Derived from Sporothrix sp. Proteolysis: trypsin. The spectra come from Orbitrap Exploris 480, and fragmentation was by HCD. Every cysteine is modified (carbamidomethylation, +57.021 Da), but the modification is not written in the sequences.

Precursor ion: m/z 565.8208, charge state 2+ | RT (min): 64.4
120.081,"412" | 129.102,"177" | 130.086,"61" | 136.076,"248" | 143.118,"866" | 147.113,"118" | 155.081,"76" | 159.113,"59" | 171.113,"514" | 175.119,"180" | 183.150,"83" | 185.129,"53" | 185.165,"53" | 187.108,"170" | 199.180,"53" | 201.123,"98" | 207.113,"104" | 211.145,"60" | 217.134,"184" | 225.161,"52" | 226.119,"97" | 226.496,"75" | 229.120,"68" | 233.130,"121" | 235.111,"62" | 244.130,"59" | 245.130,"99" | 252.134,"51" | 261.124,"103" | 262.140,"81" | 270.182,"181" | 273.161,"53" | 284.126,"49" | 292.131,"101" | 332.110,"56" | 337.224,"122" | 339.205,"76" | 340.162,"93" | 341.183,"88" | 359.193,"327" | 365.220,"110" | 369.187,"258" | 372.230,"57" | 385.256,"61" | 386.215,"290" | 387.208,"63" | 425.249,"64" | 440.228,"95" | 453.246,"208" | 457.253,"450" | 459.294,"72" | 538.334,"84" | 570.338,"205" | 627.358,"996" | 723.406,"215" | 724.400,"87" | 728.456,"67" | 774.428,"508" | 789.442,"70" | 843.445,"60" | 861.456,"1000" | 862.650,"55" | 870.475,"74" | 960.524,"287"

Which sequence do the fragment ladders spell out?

The neutral mass of the precursor (m/z 565.8208, 2+) is 1129.627 Da.

Reading from the C-terminal end, the y series starts at water plus a proton (19.018):
y1 175.119: +156.101 = R
y3 386.215: +211.096 = a gap that could be N + P
y4 457.253: +71.038 = A
y5 570.338: +113.085 = L/I
y6 627.358: +57.020 = G
y7 774.428: +147.070 = F
y8 861.456: +87.028 = S
y9 960.524: +99.068 = V
The last y ion falls 170.11 short of MH+, which corresponds to a gap that could be A + V, or G + L/I

b ions, from the N-terminus, starting at a proton (1.007):
b2 171.113: +170.106 = a gap that could be A + V, or G + L/I
b3 270.182: +99.069 = V

Putting the steps together: <170.106>VSFGLA<211.096>R. This is not a full sequence. L is written for L/I.

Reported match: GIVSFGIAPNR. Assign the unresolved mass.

- GI: calculated 170.106, observed 170.106
- PN: calculated 211.096, observed 211.096
The whole peptide comes to 1129.624 Da, against 1129.627 measured.

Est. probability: 0.99
Peak identities: 120.081 = imm(F) | 143.118 = a2 | 159.113 = internal VS-CO | 171.113 = b2 | 175.119 = y1 | 185.129 = internal IA | 187.108 = internal VS | 270.182 = b3 | 292.131 = internal SFG | 339.205 = b4-H2O | 369.187 = y3-NH3 | 386.215 = y3 | 440.228 = y4-NH3 | 457.253 = y4 | 570.338 = y5 | 627.358 = y6 | 774.428 = y7 | 843.445 = y8-H2O | 861.456 = y8 | 960.524 = y9